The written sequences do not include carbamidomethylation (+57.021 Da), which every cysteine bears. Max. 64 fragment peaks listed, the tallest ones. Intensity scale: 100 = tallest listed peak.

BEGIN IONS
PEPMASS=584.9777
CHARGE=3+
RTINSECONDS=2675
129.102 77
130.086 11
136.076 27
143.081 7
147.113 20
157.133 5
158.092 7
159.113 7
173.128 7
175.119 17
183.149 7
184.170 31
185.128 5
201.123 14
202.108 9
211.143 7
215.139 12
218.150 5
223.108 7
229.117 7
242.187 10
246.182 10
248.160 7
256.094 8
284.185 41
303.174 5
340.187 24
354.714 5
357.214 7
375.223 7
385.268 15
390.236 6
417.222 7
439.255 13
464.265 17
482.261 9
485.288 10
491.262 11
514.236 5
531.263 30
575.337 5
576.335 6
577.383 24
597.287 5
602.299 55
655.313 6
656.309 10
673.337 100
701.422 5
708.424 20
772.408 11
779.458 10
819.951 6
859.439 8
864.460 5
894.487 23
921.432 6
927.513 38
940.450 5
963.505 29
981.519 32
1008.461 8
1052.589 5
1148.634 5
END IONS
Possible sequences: {"RPPILMADSVAANNQR": 0.99}
PTMs: none
Molecular formula: C73H125N25O23S
Calculated monoisotopic mass: 1751.9101 Da
Matched intensity: 46%
Neutral mass: 1751.911 Da
Peaks accounted for:
- int(AA), 143.081
- y1-NH3, 158.092
- y1, 175.119
- int(PI-CO), 183.149
- int(PI), 211.143
- y2, 303.174
- b6(2+), 354.714
- b7(2+), 390.236
- y3, 417.222
- b9-H2O(2+), 482.261
- b9(2+), 491.262
- y4-NH3, 514.236
- y4, 531.263
- b5, 577.383
- y5, 602.299
- y6-NH3, 656.309
- y6, 673.337
- b6, 708.424
- y7, 772.408
- b7, 779.458
- y8, 859.439
- b8, 894.487
- b9-H2O, 963.505
- b9, 981.519

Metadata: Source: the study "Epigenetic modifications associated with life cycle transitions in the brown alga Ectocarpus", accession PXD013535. Species sampled: Ectocarpus siliculosus. The study surveys histone post-translational modifications in the brown alga Ectocarpus by mass spectrometry of gel-purified histones. It combines this census with ChIP-seq and RNA-seq of sporophyte and gametophyte generations to relate histone marks to generation-biased gene expression. The deposited runs are identification runs. Recorded for this sample: strain: Ec32; material: histones from isolated nuclei; extract: acid-extracted histones, SDS-PAGE gel band, protease digest. The peptides come from proteins digested with trypsin. Tandem mass spectra were obtained on Q Exactive HF-X by means of HCD fragmentation.